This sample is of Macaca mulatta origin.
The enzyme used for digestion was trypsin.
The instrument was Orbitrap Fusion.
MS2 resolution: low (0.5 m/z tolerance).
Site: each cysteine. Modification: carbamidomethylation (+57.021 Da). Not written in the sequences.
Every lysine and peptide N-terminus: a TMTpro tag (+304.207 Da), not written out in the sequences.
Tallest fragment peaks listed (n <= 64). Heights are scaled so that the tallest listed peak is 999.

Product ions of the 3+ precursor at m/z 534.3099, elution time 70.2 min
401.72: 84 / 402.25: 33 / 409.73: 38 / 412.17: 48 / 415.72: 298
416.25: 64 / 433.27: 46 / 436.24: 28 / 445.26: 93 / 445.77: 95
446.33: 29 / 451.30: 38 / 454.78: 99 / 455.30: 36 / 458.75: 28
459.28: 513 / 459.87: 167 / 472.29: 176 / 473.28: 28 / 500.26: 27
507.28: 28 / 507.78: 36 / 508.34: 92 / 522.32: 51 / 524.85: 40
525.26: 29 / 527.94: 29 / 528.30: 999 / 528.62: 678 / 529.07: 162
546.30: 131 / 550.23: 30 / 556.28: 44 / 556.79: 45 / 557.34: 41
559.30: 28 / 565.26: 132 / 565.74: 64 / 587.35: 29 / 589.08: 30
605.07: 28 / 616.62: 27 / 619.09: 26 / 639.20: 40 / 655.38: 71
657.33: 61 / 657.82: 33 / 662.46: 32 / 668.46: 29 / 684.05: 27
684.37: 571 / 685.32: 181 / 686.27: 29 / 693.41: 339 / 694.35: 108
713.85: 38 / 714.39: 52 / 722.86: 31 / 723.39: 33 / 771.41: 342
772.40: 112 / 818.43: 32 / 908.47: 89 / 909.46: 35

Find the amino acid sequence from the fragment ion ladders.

The neutral mass is 1599.908 Da for the 3+ precursor at m/z 534.3099.

y ions read from the C-terminal end; the starting point is water plus a proton (19.018):
y? 472.29: +453.27 = an unread stretch
y? 587.35: +115.06 = D
y? 684.37: +97.02 = P
y? 771.41: +87.04 = S
y? 908.47: +137.06 = H
The gap from the last y ion to the whole peptide (MH+) is 692.45, which corresponds to an unread stretch

The b-ion series, read from the N-terminus, with a start of 1.007 (one proton):
b1 433.27: +432.26 = Q with the terminal +304.21
b2 546.30: +113.03 = L/I
b3 693.41: +147.11 = F

These steps get as far as QLFHSPD[453.27 Da], leaving the gaps open. Any L could be I.

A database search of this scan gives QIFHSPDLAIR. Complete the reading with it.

- LAIR: calculated 453.306, observed 453.27
Calculated mass 1599.906 Da; observed 1599.908 Da.

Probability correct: 99%
Peak annotations:
684.37,y6
459.28,b5(2+)
771.41,y7
693.41,b3
415.72,b4(2+)
685.32,y6+i
472.29,y4
565.26,b7(2+)
546.30,b2
772.40,y7+i
694.35,b3+i
454.78,y8(2+)
445.77,y8-H2O(2+)
908.47,y8
433.27,b1
507.78,b6(2+)
909.46,y8+i
587.35,y5
473.28,y4+i